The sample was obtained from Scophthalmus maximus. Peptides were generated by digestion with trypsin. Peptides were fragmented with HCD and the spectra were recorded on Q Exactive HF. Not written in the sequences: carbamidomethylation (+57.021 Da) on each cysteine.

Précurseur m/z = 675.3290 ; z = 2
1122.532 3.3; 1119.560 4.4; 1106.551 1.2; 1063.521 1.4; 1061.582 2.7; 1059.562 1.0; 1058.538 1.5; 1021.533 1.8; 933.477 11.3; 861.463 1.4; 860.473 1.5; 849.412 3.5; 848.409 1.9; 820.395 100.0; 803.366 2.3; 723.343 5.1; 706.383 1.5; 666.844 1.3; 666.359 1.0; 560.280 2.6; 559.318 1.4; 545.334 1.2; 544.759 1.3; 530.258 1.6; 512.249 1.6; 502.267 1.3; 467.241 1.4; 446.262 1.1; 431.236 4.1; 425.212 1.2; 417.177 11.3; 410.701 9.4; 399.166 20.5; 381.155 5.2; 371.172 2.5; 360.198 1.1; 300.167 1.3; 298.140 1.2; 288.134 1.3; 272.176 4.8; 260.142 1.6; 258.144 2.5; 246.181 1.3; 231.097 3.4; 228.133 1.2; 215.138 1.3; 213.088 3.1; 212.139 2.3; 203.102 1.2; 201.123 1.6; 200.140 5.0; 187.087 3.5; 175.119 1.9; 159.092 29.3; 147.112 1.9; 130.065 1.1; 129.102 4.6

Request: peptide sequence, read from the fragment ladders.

The precursor is at m/z 675.3290, its charge is 2+, and its neutral mass is 1348.643 Da.

y ions: C-terminus first, starting mass water plus a proton (19.018):
y1 175.119: +156.101 = R
y3 360.198: +185.079 = a gap that could be A + N, or G + Q
y4 431.236: +71.038 = A
y5 560.280: +129.044 = E
y6 723.343: +163.063 = Y
y7 820.395: +97.052 = P
y8 933.477: +113.082 = L/I
y9 1119.560: +186.083 = W
From the final y ion to the full peptide (MH+): 230.09 = a gap that could be E + T, or M + V

b ladder (N-terminus first), start = proton (1.007):
b2 231.097: +230.090 = a gap that could be E + T, or M + V
b3 417.177: +186.080 = W
b4 530.258: +113.081 = L/I

Sequence with mass gaps: [gap 230.090]WLPYEA[gap 185.079]R. Read L as L or I.

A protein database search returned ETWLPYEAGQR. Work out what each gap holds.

230.090: ET, 230.090 by calculation
185.079: GQ, 185.080 by calculation
Total: 1348.641 Da calculated, 1348.643 Da from the precursor.

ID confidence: 0.99
Matched peaks:
175.12,y1
360.20,y3
431.24,y4
560.28,y5
723.34,y6
820.40,y7
410.70,y7(2+)
933.48,y8
467.24,y8(2+)
1119.56,y9
231.10,b2
417.18,b3
530.26,b4
803.37,y7-NH3
213.09,b2-H2O
399.17,b3-H2O
512.25,b4-H2O
203.10,a2
502.27,a4
260.14,int. TW-CO
288.13,int. TW
159.09,Imm-W